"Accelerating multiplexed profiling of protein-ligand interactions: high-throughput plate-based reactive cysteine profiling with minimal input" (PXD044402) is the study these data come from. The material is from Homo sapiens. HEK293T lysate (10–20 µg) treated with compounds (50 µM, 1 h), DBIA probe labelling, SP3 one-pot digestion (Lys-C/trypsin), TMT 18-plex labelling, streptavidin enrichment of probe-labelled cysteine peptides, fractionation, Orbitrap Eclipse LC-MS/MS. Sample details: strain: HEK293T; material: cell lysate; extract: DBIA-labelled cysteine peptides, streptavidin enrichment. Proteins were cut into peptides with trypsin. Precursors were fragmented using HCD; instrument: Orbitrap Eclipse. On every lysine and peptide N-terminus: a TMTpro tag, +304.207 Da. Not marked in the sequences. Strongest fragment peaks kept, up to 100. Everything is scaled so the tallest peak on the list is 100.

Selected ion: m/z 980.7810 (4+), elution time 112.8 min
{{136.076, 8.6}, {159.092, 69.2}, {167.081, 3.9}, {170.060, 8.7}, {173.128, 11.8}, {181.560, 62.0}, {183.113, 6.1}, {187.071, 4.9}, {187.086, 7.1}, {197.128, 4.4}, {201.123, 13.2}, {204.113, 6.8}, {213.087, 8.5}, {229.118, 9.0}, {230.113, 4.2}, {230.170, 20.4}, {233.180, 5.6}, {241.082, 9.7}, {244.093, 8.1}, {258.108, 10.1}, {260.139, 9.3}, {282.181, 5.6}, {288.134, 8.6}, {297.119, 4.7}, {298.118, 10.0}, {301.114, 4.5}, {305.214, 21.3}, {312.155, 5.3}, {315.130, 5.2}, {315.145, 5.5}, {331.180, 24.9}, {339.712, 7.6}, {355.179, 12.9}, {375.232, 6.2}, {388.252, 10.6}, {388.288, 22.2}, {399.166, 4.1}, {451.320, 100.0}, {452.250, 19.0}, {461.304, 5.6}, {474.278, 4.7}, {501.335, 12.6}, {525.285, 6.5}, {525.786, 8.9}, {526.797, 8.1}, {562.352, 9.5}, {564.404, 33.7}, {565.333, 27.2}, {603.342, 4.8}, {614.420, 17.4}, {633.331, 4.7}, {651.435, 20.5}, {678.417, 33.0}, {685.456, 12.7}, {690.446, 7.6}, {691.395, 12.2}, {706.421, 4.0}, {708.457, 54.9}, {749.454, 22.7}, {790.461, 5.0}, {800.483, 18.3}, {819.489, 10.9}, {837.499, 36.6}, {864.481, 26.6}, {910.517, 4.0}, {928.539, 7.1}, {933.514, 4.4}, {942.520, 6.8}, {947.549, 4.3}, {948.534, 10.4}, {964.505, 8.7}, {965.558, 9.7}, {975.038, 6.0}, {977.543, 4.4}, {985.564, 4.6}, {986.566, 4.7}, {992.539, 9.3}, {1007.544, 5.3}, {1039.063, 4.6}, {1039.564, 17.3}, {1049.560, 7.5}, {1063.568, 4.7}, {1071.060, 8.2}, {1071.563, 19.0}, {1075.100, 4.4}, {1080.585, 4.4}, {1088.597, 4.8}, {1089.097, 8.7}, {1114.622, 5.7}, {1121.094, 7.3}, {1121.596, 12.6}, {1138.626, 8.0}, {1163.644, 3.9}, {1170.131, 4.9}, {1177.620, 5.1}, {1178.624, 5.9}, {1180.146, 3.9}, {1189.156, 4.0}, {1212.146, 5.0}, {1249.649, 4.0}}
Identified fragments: 451.320 = y1, 159.092 = imm W, 708.457 = y4, 837.499 = y5, 564.404 = y2, 678.417 = b3, 565.333 = b2, 864.481 = b5, 749.454 = b4, 305.214 = tag ion, 651.435 = y3, 1071.563 = b13(2+) M+1, 452.250 = b1, 800.483 = b5-CH4SO, 614.420 = b3-CH4SO, 201.123 = VT internal, 685.456 = b4-CH4SO, 501.335 = b2-CH4SO, 691.395 = KEE internal, 173.128 = VT-CO internal, 819.489 = y5-H2O, 948.534 = y6-NH3, 258.108 = QE internal, 965.558 = y6, 562.352 = KE internal, 992.539 = b6, 260.139 = TW-CO internal, 229.118 = EV internal, 288.134 = TW internal, 1071.060 = b13(2+), 244.093 = DQ internal, 690.446 = y4-H2O, 1049.560 = b7, 928.539 = b6-CH4SO, 183.113 = VT-H2O internal, 1178.624 = b8 M+1, 315.145 = WQ internal, 315.130 = ADQ internal, 1177.620 = b8, 1212.146 = b16-NH3(2+), 790.461 = KEEV internal, 1170.131 = b15(2+), 187.071 = AD internal, 474.278 = y6-H2O(2+), 986.566 = b7-CH4SO M+1, 985.564 = b7-CH4SO, 301.114 = DQG internal, 933.514 = b11-NH3(2+), 947.549 = y6-H2O, 230.113 = QE-CO internal, 706.421 = SWK internal
Sequences that fit:
* M(+15.99)LLADQGQSWKEEVVTVETWQEGSLK - 0.99
Monoisotopic mass: 3919.0859 Da
Error: +2.3 ppm
Intensity explained: 65%
Cleavages seen: 16 of 25
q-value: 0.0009
From protein: Glutathione S-transferase P (GSTP1, P09211)
Taxon: Homo sapiens
Order not shown by the fragments: S9-E13, T16-W20